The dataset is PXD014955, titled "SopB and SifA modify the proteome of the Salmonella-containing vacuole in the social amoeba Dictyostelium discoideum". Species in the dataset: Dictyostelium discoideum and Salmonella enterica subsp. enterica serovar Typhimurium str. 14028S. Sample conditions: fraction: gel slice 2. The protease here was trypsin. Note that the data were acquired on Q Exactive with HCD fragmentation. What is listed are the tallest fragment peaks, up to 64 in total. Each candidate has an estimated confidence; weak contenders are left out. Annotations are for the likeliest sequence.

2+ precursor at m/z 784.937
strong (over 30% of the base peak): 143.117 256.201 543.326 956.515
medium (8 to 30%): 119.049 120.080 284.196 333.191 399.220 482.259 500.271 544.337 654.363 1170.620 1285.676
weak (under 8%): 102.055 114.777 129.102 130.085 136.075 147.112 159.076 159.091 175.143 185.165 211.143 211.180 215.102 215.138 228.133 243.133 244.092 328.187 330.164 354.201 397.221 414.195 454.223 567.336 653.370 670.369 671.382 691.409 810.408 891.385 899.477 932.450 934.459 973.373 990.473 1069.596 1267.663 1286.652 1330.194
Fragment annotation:
  129.102 y1-H2O
  130.085 y1-NH3
  143.117 a1
  147.112 y1
  159.091 imm. W
  211.143 int. PL
  215.138 int. TI
  244.092 int. DQ
  256.201 a2
  284.196 b2
  330.164 int. LDT
  333.191 y2
  397.221 int. PLW
  399.220 b3
  414.195 int. GIDQ
  482.259 b4-H2O
  500.271 b4
  543.326 y4
  654.363 y5-NH3
  670.369 b6
  671.382 y5
  956.515 y8
  1069.596 y9
  1267.663 y11-H2O
  1285.676 y11
Best hit: (+57.02)-LLDTIGIDQPLWK (70%) / other (30%)
Precursor neutral mass: 1567.859 Da